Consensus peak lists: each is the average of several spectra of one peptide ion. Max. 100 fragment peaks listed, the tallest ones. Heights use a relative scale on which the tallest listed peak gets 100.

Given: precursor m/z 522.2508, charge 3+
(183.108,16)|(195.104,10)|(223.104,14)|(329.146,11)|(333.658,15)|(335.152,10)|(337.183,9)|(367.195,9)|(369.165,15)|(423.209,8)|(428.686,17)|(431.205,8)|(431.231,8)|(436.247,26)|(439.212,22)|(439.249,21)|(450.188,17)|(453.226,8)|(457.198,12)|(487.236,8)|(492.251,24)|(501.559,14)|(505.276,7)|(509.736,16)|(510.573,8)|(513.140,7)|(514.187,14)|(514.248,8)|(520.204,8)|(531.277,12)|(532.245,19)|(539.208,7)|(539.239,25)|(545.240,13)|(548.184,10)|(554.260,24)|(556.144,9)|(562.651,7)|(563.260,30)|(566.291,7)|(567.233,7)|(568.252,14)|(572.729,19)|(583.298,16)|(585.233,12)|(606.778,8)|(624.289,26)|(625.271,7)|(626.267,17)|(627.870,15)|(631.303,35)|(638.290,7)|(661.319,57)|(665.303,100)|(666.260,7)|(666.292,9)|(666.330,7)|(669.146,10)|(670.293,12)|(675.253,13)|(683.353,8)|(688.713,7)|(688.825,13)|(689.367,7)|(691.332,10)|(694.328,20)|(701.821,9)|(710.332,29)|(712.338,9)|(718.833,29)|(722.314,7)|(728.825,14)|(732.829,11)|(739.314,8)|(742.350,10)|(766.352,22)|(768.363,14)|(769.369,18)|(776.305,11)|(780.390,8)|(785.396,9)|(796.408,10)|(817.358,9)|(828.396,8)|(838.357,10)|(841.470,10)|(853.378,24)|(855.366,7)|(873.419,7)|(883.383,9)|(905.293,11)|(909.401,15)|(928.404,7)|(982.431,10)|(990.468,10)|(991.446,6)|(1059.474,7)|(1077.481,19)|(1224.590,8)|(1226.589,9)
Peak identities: 665.303 is y5 | 436.247 is b4-H2O | 853.378 is y7 | 439.212 is y3 | 766.352 is y6 | 694.328 is b6-H2O | 583.298 is b5 | 568.252 is y4 | 982.431 is y8 | 883.383 is b8-NH3 | 337.183 is b3-H2O | 712.338 is b6
ID: EKPVEESTPEYEK
Posterior probability: 99%
Other contenders: -
Modified residues: none; Monoisotopic mass: 1563.7304 Da; Share of listed intensity explained: 20%; Order taken from the database: E1-E5, Y11-K13

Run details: The sample originates from Zea mays. MS2 fragmentation method: CID.